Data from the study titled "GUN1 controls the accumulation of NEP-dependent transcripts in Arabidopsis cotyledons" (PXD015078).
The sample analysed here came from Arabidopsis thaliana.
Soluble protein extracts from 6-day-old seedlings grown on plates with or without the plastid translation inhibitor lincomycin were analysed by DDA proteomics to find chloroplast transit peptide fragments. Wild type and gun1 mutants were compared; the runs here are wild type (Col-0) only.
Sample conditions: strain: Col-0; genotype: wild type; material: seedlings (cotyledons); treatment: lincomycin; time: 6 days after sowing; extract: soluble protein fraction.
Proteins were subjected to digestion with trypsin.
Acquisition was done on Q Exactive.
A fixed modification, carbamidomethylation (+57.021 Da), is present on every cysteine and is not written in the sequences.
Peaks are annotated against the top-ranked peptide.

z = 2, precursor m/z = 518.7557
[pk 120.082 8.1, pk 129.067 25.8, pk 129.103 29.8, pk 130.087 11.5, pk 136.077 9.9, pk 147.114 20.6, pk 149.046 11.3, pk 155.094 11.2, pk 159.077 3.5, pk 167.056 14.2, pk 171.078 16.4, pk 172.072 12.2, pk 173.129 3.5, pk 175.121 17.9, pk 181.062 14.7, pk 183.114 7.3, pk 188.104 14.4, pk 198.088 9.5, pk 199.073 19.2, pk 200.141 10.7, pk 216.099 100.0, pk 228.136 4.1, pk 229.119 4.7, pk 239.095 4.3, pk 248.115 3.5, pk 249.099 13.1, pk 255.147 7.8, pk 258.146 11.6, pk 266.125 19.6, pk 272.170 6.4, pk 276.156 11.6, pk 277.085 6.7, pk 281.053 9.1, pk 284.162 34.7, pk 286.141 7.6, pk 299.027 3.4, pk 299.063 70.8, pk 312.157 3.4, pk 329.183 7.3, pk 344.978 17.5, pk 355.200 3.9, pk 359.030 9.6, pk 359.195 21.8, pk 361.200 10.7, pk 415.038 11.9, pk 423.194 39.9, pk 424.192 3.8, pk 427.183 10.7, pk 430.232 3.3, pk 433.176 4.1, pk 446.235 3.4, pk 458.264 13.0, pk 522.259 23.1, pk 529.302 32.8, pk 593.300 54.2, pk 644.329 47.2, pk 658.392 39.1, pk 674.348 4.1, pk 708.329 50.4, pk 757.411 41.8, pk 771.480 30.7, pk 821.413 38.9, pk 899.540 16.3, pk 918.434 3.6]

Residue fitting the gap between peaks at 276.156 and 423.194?
The match is methionine (M) with oxidation: gap 147.038, residue mass 147.035.

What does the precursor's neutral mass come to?
The calculation (m/z − 1.00728) × 2 returns 1035.497 Da.

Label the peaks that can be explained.
147.114: y1, 276.156: y2, 423.194: y3, 522.259: y4, 593.300: y5, 708.329: y6, 821.413: y7, 216.099: b2, 329.183: b3, 129.103: y1-H2O, 130.087: y1-NH3, 258.146: y2-H2O, 359.195: y3-CH4SO, 458.264: y4-CH4SO, 529.302: y5-CH4SO, 644.329: y6-CH4SO, 757.411: y7-CH4SO, 918.434: y8-NH3, 198.088: b2-H2O, 199.073: b2-NH3, 312.157: b3-NH3, 427.183: b4-NH3, 188.104: a2, 286.141: internal DAV, 433.176: internal DAVM[Oxidation]

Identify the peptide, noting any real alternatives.
TNLDAVM[Oxidation]EK (prob. 0.99)

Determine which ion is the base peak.
What appears at m/z 216.099 is b2, namely the first 2 residues (TN), charge 1+.

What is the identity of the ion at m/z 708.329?
The signal at m/z 708.329 corresponds to y6, namely the last 6 residues (DAVMEK), charge 1+.

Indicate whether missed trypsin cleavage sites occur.
Zero missed sites.